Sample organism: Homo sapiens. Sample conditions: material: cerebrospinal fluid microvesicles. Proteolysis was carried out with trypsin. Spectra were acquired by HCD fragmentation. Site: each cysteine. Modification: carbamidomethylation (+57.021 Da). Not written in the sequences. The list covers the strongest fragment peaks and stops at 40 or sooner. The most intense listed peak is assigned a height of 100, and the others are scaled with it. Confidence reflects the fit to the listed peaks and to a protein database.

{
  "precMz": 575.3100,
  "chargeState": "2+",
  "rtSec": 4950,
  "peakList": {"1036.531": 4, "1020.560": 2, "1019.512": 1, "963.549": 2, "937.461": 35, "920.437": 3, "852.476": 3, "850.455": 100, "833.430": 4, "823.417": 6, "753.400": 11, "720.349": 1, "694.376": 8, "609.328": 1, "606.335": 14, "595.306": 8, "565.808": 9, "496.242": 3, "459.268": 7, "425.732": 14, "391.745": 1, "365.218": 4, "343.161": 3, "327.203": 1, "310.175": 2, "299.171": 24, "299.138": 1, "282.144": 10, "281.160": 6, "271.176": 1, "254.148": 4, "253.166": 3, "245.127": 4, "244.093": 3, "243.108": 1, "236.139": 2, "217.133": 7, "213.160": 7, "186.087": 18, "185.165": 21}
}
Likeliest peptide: QGIPFFGQVR selected as M+1
Estimated confidence: strong, 90%
PTMs: none
Formula: C54H81N15O13
Calculated mass: 1147.6138 Da
Share of listed intensity explained: 65%
Protein's organism: Homo sapiens
Observed mass: 1148.605 Da (M+1 peak)
Annotation: y7 = 850.455 | b3 = 299.171 | b2 = 186.087 | y7++ = 425.732 | y5 = 606.335 | y6 = 753.400 | b3-NH3 = 282.144 | precursor-H2O++ = 565.808 | int. PF-CO = 217.133 | y4 = 459.268 | b3-H2O = 281.160 | y7-NH3 = 833.430 | int. PF = 245.127 | y9 = 1020.560 | y8 = 963.549 | a3 = 271.176